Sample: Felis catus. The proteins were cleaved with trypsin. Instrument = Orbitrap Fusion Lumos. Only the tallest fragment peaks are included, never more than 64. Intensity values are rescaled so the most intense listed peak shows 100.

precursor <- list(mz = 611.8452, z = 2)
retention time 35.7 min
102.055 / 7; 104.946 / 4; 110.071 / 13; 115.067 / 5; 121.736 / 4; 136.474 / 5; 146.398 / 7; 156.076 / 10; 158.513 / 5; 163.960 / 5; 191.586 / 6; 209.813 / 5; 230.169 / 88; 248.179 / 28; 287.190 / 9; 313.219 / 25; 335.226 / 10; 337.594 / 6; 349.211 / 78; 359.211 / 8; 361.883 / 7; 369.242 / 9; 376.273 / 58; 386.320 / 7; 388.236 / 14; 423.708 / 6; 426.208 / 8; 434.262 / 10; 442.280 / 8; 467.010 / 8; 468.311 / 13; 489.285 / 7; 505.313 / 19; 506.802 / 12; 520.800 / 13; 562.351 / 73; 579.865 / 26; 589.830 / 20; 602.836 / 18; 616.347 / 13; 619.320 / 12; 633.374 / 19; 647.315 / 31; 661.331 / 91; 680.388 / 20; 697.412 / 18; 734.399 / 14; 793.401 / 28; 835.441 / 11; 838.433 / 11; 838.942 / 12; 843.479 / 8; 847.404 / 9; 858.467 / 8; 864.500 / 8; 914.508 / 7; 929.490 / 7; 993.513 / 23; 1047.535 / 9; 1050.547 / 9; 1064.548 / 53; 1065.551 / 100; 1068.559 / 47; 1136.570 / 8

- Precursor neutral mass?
  Subtract 1.00728 from the m/z and multiply the result by 2: 1221.676 Da.

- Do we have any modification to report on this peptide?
  Yes, list a TMT 6/10/11-plex tag on the N-terminus and a TMT 6/10/11-plex tag on K7.

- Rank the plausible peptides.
  [TMT6plex]-GTTGDWK[TMT6plex], 99%

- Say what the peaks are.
  whole tag at 230.17, b1 at 287.19, y1 at 376.27, b2 at 388.24, b3 at 489.29, y2 at 562.35, p-18^2 at 602.84, b5 at 661.33, y4 at 734.40, y5 at 835.44, b6 at 847.40

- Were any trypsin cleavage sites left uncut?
  Zero.

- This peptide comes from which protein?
  Sulfotransferase (SULT1B1, M3W895), residues 260 to 266.

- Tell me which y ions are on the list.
  y1, y2, y4 and y5.

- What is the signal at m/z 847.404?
  The signal at m/z 847.404 corresponds to b6, namely the first 6 residues (GTTGDW), charge 1+.